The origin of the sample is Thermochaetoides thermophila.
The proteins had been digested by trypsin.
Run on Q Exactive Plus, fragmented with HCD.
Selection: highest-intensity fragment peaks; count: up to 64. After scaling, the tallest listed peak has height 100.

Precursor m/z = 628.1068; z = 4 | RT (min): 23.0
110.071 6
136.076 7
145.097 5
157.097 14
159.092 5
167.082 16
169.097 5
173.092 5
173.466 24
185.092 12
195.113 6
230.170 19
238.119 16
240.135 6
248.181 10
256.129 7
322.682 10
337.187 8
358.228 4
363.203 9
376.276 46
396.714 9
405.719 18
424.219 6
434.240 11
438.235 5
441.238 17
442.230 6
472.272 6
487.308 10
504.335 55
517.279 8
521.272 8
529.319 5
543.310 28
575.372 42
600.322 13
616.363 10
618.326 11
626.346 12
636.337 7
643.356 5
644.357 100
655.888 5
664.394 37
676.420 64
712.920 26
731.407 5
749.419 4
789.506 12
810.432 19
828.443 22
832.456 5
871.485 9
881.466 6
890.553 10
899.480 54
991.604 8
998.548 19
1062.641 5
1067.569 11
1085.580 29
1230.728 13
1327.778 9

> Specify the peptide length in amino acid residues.
The peptide is 22 residues long.

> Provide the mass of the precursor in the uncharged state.
2508.398 Da; that is (m/z − 1.00728) times 4.

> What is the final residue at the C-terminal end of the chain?
Lysine, K.

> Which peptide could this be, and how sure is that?
(tmt)-QGGATPSAVSPPPAATTITAQK(tmt) (99%)

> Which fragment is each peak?
b5: 644.36
y4: 676.42
y2: 504.34
b8: 899.48
y1: 376.28
y3: 575.37
y11++: 664.39
b10: 1085.58
b4: 543.31
y12++: 712.92
b7: 828.44
intact tag: 230.17
b9: 998.55
b7-H2O: 810.43
internal PS-H2O: 167.08
internal PSA-H2O: 238.12
internal PS-CO: 157.10
y10: 1230.73
b5-H2O: 626.35
y5: 789.51
internal PS: 185.09
internal PPPAA: 434.24
b10-H2O: 1067.57
a5: 616.36
y6: 890.55
y2-NH3: 487.31
internal PPPA: 363.20
y11: 1327.78
a8: 871.49
y7: 991.60
internal PPAA: 337.19
internal PSA: 256.13
internal PSAVS: 442.23
b8-H2O: 881.47
b3: 472.27
internal PP: 195.11
internal PAA: 240.14
internal AT-CO: 145.10
internal PA: 169.10
internal PPAAT: 438.24
y8: 1062.64
internal AT: 173.09
b1: 358.23

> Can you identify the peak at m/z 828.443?
m/z 828.443 is due to b7, that is, the first 7 residues (QGGATPS), charge 1+.

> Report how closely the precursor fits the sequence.
By calculation the m/z is 628.1061, which means an error of +1.1 ppm.